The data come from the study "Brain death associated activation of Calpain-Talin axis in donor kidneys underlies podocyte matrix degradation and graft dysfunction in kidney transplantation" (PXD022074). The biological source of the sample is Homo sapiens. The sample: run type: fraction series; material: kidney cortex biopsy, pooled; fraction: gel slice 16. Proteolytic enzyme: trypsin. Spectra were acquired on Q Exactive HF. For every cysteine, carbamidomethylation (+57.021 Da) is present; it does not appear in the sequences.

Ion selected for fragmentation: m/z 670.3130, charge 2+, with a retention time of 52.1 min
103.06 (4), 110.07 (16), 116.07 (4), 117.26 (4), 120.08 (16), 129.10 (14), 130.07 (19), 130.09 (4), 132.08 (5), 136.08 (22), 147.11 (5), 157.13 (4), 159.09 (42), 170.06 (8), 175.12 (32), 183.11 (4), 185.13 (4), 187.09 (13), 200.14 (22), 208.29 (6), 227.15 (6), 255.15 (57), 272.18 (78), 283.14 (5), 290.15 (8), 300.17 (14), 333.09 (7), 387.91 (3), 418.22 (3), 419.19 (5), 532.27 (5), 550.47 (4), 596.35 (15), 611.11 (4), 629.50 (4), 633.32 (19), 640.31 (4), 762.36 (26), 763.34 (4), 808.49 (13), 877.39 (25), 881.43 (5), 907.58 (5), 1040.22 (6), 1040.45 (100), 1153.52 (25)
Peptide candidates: {"WLYDETLEDR": "confident, 99%"}
Modifications: none
Calculated mass: 1338.6092 Da
Mass error: +1.7 ppm
Share of listed intensity explained: 57%
Bonds covered: 9 of 9
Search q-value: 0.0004
Observed mass: 1338.611 Da
Stretches of unproven order: none
Annotated peaks: immonium Y = 136.08 | immonium W = 159.09 | y(1) = 175.12 | a(2) = 272.18 | y(2) = 290.15 | b(2) = 300.17 | y(3) = 419.19 | y(4) = 532.27 | y(5) = 633.32 | y(6) = 762.36 | y(7) = 877.39 | y(8) = 1040.45 | y(9) = 1153.52